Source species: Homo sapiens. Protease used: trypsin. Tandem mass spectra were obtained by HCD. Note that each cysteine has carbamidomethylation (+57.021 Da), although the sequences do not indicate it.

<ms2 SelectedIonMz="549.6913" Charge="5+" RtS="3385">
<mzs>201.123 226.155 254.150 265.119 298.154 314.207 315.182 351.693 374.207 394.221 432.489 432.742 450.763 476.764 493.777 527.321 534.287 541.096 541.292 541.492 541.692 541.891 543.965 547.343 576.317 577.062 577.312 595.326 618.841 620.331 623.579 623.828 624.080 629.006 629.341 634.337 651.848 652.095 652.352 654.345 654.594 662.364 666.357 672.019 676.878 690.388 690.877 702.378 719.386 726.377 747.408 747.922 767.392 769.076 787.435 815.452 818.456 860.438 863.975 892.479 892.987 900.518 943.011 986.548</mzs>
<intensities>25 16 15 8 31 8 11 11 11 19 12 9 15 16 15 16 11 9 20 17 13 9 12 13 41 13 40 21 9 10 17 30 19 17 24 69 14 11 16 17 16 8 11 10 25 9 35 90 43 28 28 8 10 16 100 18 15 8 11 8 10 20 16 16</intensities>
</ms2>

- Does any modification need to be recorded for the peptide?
  Yes, the following: carbamylation on the N-terminus.

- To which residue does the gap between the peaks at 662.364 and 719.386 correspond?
  A gap of 57.022 fits glycine (G), residue mass 57.021.

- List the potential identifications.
  (carb)-PIWKYETGPGGTSRGKPAVGDMLRK (99%)

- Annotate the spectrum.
  226.155 (a2) | 254.150 (b2) | 493.777 (y9++) | 543.965 (y16+++) | 547.343 (y4) | 576.317 (y17+++) | 595.326 (y18+++) | 629.006 (y19+++) | 629.341 (y19+++ iso1) | 662.364 (y5) | 672.019 (y20+++) | 719.386 (y6) | 726.377 (y21+++) | 769.076 (y22+++) | 815.452 (y16++) | 818.456 (y7) | 860.438 (b6) | 863.975 (y17++) | 892.479 (y18++) | 892.987 (y18++ iso1) | 943.011 (y19++) | 986.548 (y9)

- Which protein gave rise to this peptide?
  FMR1-interacting protein NUFIP2 (NUFIP2, Q7Z417), residues 278 to 302.

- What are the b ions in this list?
  b2 and b6.

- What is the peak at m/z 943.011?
  The ion at m/z 943.011 is y19++, corresponding to the last 19 residues (TGPGGTSRGKPAVGDMLRK), charge 2+.